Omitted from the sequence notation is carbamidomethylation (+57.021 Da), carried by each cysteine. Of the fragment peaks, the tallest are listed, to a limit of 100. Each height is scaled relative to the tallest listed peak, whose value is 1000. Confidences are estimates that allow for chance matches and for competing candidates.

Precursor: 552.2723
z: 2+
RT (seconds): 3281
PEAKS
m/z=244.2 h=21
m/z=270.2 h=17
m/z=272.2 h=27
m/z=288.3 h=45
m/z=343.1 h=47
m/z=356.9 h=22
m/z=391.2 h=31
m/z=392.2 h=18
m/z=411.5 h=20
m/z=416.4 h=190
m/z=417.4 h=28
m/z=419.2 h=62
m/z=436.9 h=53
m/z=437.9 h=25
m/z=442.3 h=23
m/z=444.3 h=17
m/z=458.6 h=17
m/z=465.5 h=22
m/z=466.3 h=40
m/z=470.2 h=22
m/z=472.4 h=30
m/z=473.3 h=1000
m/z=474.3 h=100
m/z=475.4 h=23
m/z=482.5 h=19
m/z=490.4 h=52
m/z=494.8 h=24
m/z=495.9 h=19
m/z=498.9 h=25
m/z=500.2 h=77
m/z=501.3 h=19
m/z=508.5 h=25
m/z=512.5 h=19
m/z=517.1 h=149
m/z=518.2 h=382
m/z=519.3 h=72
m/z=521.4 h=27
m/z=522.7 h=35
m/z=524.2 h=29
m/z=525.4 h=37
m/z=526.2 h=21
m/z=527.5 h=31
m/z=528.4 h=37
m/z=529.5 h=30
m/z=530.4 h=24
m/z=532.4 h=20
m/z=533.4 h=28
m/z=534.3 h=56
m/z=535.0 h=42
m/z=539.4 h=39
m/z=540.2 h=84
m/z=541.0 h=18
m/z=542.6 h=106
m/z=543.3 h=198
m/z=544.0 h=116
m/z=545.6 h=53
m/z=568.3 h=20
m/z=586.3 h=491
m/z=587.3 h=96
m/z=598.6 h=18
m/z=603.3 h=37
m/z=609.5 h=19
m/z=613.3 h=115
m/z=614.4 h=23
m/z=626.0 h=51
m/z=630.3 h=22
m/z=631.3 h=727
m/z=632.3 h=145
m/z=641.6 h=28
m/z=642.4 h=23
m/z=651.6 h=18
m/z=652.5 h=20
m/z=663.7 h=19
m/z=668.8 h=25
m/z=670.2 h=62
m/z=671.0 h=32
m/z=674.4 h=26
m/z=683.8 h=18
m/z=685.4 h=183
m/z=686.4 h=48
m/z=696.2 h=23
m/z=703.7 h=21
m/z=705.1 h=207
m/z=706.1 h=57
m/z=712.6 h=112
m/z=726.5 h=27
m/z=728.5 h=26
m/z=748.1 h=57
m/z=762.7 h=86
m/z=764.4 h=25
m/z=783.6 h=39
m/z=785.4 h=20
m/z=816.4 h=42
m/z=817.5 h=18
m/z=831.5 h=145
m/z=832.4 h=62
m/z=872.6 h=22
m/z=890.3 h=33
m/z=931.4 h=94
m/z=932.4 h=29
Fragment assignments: 473.3 y5, 586.3 y6 +I, 685.4 y7 +V, 816.4 y8 +M, 931.4 y9 +D, 517.1 y10++ +T, 419.2 b4, 518.2 b5 +V, 631.3 b6 +I, 785.4 b8 +PG, 500.2 b5-H2O, 613.3 b6-H2O, 391.2 a4, 543.3 precursor-H2O++, 474.3 y5 13C, 501.3 b5-H2O 13C, 519.3 b5 13C, 587.3 y6 13C, 614.4 b6-H2O 13C, 632.3 b6 13C, 686.4 y7 13C, 817.5 y8 13C, 932.4 y9 13C
Potential peptides:
- ATDMVIPGN[+0.9840]GK (very likely, 95%)
Calculated monoisotopic mass: 1102.5329 Da
Precursor error: -2.5 ppm
Backbone bonds with an ion: 7 of 10
Measured neutral mass: 1102.530 Da
Order not fixed by the main ion series: P7-G8, N9-K11

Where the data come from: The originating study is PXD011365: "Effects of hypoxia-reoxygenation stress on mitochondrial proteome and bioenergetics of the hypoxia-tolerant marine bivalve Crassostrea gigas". Organism(s): Magallana gigas. Conditions of this sample: material: gill mitochondria; extract: phosphoprotein-enriched mitochondrial proteins. The digesting enzyme was trypsin. The fragmentation method was CID. The fragment scans are low resolution (about ±0.5 m/z).